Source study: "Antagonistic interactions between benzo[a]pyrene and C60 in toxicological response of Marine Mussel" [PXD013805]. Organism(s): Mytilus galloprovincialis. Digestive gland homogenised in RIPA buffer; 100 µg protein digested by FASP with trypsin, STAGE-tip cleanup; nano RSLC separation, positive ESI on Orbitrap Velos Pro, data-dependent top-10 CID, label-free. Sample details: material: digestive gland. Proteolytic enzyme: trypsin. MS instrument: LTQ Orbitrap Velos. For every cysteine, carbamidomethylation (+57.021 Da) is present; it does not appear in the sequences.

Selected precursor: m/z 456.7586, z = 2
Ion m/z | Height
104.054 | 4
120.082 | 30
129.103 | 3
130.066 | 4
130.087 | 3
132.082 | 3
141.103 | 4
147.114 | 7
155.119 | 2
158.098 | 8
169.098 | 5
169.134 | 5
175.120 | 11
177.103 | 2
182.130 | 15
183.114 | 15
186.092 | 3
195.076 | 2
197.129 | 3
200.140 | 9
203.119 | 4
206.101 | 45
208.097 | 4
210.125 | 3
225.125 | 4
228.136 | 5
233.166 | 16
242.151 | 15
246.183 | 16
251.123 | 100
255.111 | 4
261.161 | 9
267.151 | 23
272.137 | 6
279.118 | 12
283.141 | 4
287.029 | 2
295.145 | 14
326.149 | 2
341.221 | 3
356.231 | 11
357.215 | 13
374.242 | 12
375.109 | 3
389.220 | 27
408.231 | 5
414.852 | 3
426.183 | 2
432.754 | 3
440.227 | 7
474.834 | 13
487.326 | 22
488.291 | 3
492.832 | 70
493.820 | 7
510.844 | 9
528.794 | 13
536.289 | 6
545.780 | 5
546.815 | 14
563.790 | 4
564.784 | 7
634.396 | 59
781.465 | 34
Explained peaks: y1+ (147.114), y2+ (246.183), y3+ (374.242), y4+ (487.326), y5+ (634.396), y6+ (781.465), b2+ (279.118), b3+ (426.183), y1-H2O+ (129.103), y1-NH3+ (130.087), y3-H2O+ (356.231), y3-NH3+ (357.215), a2+ (251.123), int(QV-CO) (200.140), int(QV) (228.136), int(FL-CO) (233.166), int(LQ) (242.151), int(FL) (261.161), int(FF-CO) (267.151), int(FF) (295.145), int(LQV) (341.221), int(FLQ) (389.220), int(FFL) (408.231), int(FLQV) (488.291), int(FFLQ) (536.289), immonium M (104.054), immonium F (120.082)
Best candidate: MFFLQVK
Est. probability: 99%
Alternative assignments: n/a
Modified residues: none | Monoisotopic mass: 911.4939 Da | Explained intensity: 59% | Bonds covered: 6 of 6 | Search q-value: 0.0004 | From protein: Radixin (MGAL_10B004859, A0A8B6D723) | Protein's organism: Mytilus galloprovincialis | Measured neutral mass: 911.503 Da | Residues whose order the peaks leave open: none